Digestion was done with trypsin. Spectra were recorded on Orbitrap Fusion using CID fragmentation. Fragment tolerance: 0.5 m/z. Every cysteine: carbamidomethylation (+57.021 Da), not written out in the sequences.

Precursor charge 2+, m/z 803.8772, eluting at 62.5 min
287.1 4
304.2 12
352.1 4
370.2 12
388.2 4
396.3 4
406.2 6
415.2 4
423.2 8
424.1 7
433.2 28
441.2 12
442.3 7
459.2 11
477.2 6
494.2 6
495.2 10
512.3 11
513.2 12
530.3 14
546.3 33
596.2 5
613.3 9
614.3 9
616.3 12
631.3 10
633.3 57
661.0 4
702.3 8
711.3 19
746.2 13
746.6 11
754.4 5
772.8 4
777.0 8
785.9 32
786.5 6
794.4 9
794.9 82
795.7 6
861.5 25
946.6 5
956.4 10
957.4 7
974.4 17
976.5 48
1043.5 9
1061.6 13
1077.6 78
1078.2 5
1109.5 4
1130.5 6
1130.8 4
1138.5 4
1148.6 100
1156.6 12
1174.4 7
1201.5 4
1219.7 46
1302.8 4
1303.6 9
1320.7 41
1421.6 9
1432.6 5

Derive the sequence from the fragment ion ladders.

Precursor neutral mass is 1605.740 Da (m/z 803.8772, charge state 2+).

y-ion ladder, read starting at the C-terminus, from H2O plus a proton (19.018):
y2 304.2: +285.2 = tentatively E + R, or V + W, order unknown
y3 433.2: +129.0 = E
y4 546.3: +113.1 = L/I
y5 633.3: +87.0 = S
y7 861.5: +228.2 = tentatively D + L/I, or E + V, or M + P, or N + N, order unknown
y8 976.5: +115.0 = D
y9 1077.6: +101.1 = T
y10 1148.6: +71.0 = A
y11 1219.7: +71.1 = A
y12 1320.7: +101.0 = T
y13 1421.6: +100.9 = T
End of the y ladder to MH+: 185.1 = tentatively A + N, or G + K/Q, order unknown

b series, read from the N-terminus, starting from a proton (1.007):
b(n) 388.2: +387.2 = a gap that this step does not resolve
b(n) 459.2: +71.0 = A
b(n) 530.3: +71.1 = A
b(n) 631.3: +101.0 = T
b(n) 974.4: +343.1 = a gap that this step does not resolve
b(n) 1061.6: +87.2 = S
b(n) 1303.6: +242.0 = tentatively E + L/I, or K/Q + N, order unknown
b(n) 1432.6: +129.0 = E
Gap from the last b ion to MH+ - H2O: 156.1 = R

Result: <gap 185.1>TTAATD<gap 228.2>SLEER, incomplete where a mass is shown. L is written for L/I.

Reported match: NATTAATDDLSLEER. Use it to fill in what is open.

185.1 Da is NA, whose residues add up to 185.080.
228.2 Da is DL, whose residues add up to 228.111.
The whole peptide comes to 1605.748 Da, against 1605.740 measured.

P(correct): 99%
Ion assignments: y10 (1148.6), precursor-H2O++ (794.9), y9 (1077.6), y5 (633.3), y8 (976.5), y11 (1219.7), y12 (1320.7), y4 (546.3), y3 (433.2), y7 (861.5), y13++ (711.3), b10 (974.4), b6 (530.3), b8 or y6 (746.2), b11 (1061.6), y2 (304.2), y5-NH3 (616.3), b4-H2O (370.2), b6-NH3 (513.2), b5-H2O (441.2), b12-H2O (1156.6), b5 (459.2), b6-H2O (512.3), b10-H2O (956.4), b7 (631.3), y13 (1421.6), b7-NH3 (614.3), b11-H2O (1043.5), b7-H2O (613.3), b13 (1303.6), y13-H2O++ (702.3), b14 (1432.6), a10 (946.6), y12++ (661.0), b4 (388.2), y3-H2O (415.2), y12-H2O (1302.8)